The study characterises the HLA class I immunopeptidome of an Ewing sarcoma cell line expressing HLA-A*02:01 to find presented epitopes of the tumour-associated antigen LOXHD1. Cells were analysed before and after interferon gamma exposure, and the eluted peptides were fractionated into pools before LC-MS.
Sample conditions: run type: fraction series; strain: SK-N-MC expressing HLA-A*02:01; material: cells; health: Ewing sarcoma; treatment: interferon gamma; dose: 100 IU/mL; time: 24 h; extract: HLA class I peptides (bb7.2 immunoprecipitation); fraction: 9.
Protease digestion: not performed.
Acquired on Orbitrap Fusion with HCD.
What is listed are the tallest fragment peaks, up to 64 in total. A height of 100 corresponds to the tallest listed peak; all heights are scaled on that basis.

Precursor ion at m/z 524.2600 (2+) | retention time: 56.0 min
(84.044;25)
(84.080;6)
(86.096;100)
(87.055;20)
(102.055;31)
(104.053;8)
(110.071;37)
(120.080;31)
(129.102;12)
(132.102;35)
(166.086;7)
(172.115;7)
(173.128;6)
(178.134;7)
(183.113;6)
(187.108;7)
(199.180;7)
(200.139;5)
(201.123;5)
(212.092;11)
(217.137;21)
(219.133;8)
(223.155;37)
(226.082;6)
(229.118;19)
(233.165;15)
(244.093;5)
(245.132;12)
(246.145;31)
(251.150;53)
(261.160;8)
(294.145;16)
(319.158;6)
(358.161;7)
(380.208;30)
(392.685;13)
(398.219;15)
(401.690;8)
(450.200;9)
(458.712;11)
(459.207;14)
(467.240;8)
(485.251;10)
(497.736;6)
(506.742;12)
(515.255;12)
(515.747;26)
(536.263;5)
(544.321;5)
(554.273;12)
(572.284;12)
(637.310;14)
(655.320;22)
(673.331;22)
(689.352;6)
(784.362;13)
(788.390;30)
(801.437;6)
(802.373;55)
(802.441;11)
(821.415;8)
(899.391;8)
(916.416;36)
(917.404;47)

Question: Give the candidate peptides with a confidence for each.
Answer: HLFSSTENL
P(correct): 0.99

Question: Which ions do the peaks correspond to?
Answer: imm(L/I) 86.096, b7 802.373, b2 251.150, a2 223.155, imm(H) 110.071, b8 916.416, y1 132.102, y2 246.145, imm(F) 120.080, imm(E) 102.055, b3-H2O 380.208, p-NH3²⁺ 515.747, imm(E-H2O) 84.044, b6-H2O 655.320, b6 673.331, imm(N) 87.055, y2-NH3 229.118, b3 398.219, internal LF-CO 233.165, y4-NH3 459.207, b7-H2O 784.362, b7-H2O²⁺ 392.685, p-H2O²⁺ 515.255, b5-H2O 554.273, b5 572.284, b8²⁺ 458.712, b4 485.251, b8-NH3²⁺ 450.200, b4-H2O 467.240, b7²⁺ 401.690, internal LF 261.160, b8-NH3 899.391, y3-NH3 358.161, internal EN-H2O 226.082, internal EN 244.093

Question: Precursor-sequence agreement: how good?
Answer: The computed m/z is 524.2589; the error is therefore +2.1 ppm.

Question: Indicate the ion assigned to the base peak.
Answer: That's imm(L/I) at m/z 86.096, in other words the immonium ion of leucine or isoleucine.

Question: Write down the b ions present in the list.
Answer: b2, b3, b4, b5, b6, b7 and b8.